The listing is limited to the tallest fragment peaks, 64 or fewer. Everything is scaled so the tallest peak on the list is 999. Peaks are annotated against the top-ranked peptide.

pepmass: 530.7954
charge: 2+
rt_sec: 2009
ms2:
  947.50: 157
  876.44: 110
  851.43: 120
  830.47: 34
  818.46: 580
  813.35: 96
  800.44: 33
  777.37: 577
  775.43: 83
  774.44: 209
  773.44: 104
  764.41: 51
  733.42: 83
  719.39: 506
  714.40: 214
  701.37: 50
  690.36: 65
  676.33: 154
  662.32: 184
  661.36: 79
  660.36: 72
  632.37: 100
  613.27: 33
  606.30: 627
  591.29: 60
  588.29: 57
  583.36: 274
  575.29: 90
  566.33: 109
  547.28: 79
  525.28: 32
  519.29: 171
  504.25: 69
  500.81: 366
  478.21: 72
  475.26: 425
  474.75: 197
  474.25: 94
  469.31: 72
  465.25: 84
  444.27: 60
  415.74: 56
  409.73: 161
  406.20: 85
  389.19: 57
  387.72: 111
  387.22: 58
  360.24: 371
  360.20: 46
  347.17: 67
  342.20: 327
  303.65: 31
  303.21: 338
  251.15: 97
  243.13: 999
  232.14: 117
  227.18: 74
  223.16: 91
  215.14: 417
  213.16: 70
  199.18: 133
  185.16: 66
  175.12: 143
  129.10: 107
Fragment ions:
y_1-18	129.10
internal VL-28	185.16
internal VL	213.16
a_2	215.14
b_2	243.13
y_2	303.21
y_5^2+	303.65
b_3	342.20
y_6^2+	360.20
y_3	360.24
y_7^2+	409.73
y_8-18^2+	465.25
y_8^2+	474.25
y_4	475.26
y_5	606.30
y_6	719.39
y_7	818.46
y_8	947.50
Call: IEVLMN[Deamidated]GRK (secure)
Modifications: deamidation on N6 | Calculated mass: 1059.5747 Da | Bonds covered: 7 of 8 | Source protein: Sorting nexin-24 (SNX24, Q9Y343) | Location: 24-32 | Protein's organism: Homo sapiens | Residues the ladder does not order: R8-K9

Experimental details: The sample material stems from Homo sapiens. For digestion, trypsin was used. MS2 fragmentation method: HCD.